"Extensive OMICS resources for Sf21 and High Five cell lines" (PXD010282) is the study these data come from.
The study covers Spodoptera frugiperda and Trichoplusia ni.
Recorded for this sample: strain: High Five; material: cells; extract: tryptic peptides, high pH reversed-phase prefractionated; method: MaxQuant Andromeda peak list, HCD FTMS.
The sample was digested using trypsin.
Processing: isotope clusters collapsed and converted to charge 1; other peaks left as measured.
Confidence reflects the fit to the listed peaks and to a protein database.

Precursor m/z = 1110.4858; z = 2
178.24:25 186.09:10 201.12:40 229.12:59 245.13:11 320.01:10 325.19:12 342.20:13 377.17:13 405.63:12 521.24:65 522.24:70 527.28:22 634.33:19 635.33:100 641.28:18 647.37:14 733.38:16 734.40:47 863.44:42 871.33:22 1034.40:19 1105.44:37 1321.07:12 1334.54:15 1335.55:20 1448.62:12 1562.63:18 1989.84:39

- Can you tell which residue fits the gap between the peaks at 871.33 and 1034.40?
  The separation is 163.07, consistent with tyrosine (Y) at residue mass 163.06.

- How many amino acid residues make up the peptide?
  Residue count: 19.

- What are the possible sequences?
  DLINAMDLTQAYDDTYDDK [99%]

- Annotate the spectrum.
  229.12 is b2, 201.12 is a2, 1105.44 is y9, 871.33 is y7, 527.28 is b5, 1335.55 is y11 M+1, 1034.40 is y8, 641.28 is y5, 1334.54 is y11, 377.17 is y3, 342.20 is b3

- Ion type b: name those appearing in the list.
  b2, b3 and b5.

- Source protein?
  X-ray repair cross-complementing protein 5-like (LOC113508035, A0A7E5X2X3, Trichoplusia ni), residues 429 to 447 (shared; other genes: 2).

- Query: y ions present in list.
  y3, y5, y7, y8, y9 and y11.